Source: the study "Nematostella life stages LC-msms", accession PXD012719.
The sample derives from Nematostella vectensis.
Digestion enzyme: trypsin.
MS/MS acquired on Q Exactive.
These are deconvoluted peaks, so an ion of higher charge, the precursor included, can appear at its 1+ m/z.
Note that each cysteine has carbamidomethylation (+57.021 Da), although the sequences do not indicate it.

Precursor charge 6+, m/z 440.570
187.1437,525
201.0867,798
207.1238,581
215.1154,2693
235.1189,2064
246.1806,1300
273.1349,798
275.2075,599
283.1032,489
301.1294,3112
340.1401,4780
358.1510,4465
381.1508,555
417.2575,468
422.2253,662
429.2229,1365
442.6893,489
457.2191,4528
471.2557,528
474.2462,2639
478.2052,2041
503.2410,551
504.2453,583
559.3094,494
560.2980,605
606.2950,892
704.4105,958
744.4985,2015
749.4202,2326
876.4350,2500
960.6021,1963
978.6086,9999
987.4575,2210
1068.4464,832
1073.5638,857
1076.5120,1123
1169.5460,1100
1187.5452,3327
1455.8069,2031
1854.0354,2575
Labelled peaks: 275.2075 y2 +KK | 744.4985 y6 | 978.6086 y8 +PH | 1455.8069 y12 | 1854.0354 y16 | 301.1294 b2 +HY | 358.1510 b3 +G | 457.2191 b4 +V | 1076.5120 b19++ | 960.6021 y8-H2O | 340.1401 b3-H2O | 273.1349 a2 | 429.2229 a4 | 201.0867 int AE | 207.1238 int PH-CO | 235.1189 int PH | 381.1508 int HQD | 478.2052 int PHQD | 704.4105 int PHKELV
Proposed peptide: HYGVQAEGNVKPHQDPHKELVKK (fairly confident, 90%)
PTMs: none; Molecular formula: C117H184N36O34; Bonds covered: 9 of 22; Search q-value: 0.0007; From protein: Spermatogenesis-associated protein 20-like TRX domain-containing protein (NEMVEDRAFT_v1g171824, A7SLB5); Position in protein: 383-405; Measured neutral mass: 2637.376 Da; Residues the ladder does not order: H1-Y2, Q5-E7, G8-K11, P12-D15, P16-H17, K18-E19, L20-V21